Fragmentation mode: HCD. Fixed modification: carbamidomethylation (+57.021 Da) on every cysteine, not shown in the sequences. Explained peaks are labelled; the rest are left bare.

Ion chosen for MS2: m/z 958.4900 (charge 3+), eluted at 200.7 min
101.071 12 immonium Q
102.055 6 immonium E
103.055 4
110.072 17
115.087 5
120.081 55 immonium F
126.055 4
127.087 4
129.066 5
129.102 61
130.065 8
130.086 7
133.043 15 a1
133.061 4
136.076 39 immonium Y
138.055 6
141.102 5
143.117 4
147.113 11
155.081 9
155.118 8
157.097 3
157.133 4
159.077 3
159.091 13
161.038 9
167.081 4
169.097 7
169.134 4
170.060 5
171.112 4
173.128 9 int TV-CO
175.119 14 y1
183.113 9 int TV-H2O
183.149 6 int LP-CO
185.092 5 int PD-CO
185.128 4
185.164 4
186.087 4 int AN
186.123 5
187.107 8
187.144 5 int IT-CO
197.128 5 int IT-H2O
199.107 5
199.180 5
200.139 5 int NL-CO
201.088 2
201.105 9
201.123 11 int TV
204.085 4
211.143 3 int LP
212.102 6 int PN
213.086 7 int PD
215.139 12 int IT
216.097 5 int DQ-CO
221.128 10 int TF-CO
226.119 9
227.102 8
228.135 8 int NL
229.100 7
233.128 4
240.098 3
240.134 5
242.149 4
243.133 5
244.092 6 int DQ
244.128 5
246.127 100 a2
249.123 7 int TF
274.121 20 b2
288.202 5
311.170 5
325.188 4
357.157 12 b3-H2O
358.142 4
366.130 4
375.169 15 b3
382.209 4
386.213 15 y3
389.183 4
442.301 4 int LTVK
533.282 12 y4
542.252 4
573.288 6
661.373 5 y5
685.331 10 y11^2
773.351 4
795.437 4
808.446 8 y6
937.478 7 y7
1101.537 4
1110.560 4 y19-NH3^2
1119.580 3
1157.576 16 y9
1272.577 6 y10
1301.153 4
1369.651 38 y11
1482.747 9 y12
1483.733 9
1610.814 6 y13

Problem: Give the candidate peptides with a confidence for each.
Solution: CITFDQANLTVKLPDGYEFKFPNR
ID confidence: 90%

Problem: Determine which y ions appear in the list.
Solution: y1, y3, y4, y5, y6, y7, y9, y10, y11, y12 and y13.